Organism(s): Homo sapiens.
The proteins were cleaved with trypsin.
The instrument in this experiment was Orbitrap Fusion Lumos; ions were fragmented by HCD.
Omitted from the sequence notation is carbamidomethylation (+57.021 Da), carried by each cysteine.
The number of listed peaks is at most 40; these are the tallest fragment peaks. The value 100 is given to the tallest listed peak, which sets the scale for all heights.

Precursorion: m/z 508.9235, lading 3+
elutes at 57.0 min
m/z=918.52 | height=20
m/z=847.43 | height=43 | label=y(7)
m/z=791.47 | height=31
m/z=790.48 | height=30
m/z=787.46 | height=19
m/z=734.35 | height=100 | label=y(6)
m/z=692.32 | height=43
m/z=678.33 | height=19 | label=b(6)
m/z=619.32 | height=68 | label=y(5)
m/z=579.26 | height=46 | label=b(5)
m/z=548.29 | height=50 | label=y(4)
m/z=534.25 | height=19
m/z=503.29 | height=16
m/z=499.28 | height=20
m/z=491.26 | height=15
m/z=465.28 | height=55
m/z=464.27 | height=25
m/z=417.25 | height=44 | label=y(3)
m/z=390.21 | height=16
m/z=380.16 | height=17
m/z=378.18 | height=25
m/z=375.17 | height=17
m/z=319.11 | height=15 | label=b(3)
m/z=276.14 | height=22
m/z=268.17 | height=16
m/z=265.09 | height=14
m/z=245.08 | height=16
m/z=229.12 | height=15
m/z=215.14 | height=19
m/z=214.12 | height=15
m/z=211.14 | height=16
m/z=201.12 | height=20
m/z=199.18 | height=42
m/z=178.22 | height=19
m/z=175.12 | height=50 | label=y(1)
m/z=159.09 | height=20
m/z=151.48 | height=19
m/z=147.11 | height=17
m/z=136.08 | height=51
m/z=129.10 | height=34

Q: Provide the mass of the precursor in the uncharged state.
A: 1523.749 Da. Working: subtract the proton mass 1.00728 from the m/z, then multiply by 3.

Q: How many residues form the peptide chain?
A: The peptide has 13 residues.

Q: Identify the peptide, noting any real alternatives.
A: TGCFIVIDAMLER - 0.99

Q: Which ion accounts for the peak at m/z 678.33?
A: The annotation at m/z 678.33 is b(6), which stands for the first 6 residues (TGCFIV), charge 1+.

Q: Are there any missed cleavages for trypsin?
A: There are none.